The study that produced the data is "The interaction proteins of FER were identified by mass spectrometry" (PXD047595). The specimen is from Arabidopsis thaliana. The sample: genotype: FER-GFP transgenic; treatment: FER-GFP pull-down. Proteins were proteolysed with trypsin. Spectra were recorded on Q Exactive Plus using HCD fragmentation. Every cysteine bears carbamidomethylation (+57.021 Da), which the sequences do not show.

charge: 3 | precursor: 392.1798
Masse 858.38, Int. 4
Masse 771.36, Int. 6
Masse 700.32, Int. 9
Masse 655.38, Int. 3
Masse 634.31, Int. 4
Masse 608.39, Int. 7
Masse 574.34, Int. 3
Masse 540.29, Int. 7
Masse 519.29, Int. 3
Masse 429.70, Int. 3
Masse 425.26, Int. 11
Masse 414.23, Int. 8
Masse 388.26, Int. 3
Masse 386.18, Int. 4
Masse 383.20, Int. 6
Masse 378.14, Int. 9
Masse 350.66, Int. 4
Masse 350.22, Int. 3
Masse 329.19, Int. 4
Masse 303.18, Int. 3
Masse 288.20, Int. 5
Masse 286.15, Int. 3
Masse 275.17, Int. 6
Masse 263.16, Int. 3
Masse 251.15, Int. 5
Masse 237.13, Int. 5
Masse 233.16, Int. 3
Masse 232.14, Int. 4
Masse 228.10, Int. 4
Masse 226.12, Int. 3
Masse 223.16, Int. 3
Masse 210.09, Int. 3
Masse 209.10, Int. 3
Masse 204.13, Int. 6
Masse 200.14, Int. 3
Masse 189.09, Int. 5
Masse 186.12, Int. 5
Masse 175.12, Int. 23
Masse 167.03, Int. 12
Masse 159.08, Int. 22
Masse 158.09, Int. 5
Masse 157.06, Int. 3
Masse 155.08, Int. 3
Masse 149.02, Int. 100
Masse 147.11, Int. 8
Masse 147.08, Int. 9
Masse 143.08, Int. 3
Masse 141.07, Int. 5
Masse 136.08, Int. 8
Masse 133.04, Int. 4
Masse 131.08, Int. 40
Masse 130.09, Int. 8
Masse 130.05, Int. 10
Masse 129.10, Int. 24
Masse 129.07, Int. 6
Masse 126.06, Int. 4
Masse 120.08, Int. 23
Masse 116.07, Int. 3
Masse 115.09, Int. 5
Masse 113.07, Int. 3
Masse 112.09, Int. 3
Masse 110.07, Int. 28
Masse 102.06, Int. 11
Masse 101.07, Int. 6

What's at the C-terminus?
It is arginine (R).

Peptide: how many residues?
Its length is 11 residues.

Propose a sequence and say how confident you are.
* SAASSACDHIR (near certain)

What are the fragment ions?
110.07 Imm-H | 112.09 Imm-R-NH3 | 131.08 a2 | 133.04 Imm-C(cam) | 141.07 b2-H2O | 158.09 y1-NH3 | 159.08 b2 | 175.12 y1 | 288.20 y2 | 350.66 y5++ | 386.18 y6++ | 425.26 y3 | 429.70 y7++ | 540.29 y4 | 700.32 y5 | 771.36 y6 | 858.38 y7

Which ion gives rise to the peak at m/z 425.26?
It is y3 at m/z 425.26: the last 3 residues (HIR), charge 1+.

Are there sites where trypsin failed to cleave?
None.

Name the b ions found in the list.
b2.

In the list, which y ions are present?
y1, y2, y3, y4, y5, y6 and y7.